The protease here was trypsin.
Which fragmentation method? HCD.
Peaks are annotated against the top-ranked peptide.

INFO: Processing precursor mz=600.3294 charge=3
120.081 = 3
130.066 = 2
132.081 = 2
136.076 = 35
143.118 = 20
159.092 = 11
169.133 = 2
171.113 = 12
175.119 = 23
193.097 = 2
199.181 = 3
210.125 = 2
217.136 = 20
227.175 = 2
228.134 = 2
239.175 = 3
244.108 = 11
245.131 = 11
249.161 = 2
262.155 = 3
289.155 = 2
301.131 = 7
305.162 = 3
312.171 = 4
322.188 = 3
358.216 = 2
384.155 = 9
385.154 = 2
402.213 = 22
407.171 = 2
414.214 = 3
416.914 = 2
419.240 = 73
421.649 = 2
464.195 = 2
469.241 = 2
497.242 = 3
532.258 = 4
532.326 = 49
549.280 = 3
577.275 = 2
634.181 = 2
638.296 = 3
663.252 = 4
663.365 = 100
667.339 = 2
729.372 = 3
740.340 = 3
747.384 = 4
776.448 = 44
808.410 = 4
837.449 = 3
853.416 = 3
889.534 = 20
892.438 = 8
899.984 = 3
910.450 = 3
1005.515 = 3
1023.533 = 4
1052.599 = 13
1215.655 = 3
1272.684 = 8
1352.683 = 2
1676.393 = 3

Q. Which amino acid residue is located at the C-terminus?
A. The residue is arginine (R).

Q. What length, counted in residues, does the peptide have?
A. 15 residues long.

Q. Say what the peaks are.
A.
y(1)+ +R: 175.119
y(2)+ +F: 322.188
y(3)+ +P: 419.240
y(3)++: 210.125
y(4)+ +L: 532.326
y(5)+ +M: 663.365
y(6)+ +I: 776.448
y(7)+ +L: 889.534
y(8)+ +Y: 1052.599
y(9)+ +Y: 1215.655
y(10)+ +G: 1272.684
b(2)+ +GL: 171.113
b(7)+: 747.384
b(8)+ +Y: 910.450
b(9)+ +L: 1023.533
y(2)-NH3+: 305.162
y(3)-NH3+: 402.213
b(7)-H2O+: 729.372
b(8)-H2O+: 892.438
b(9)-H2O+: 1005.515
a(2)+: 143.118
internal LL-CO: 199.181
internal IM-CO: 217.136
internal LL: 227.175
internal GW: 244.108
internal IM: 245.131
internal GWG: 301.131
internal LIM: 358.216
internal GYY: 384.155
internal WGY: 407.171
internal LGWG: 414.214
internal GWGY: 464.195
internal GYYL: 497.242
Imm-F: 120.081
Imm-Y: 136.076
Imm-W: 159.092

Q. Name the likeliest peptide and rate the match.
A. GLLGWGYYLIMLPFR (99%)

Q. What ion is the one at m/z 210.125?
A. You are looking at y(3)++ at m/z 210.125, which corresponds to the last 3 residues (PFR), charge 2+.

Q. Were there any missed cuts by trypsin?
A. None were missed.

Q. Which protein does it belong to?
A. FAS-associated factor 2 (FAF2, Q96CS3), residues 90 to 104.

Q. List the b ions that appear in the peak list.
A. b2, b7, b8 and b9.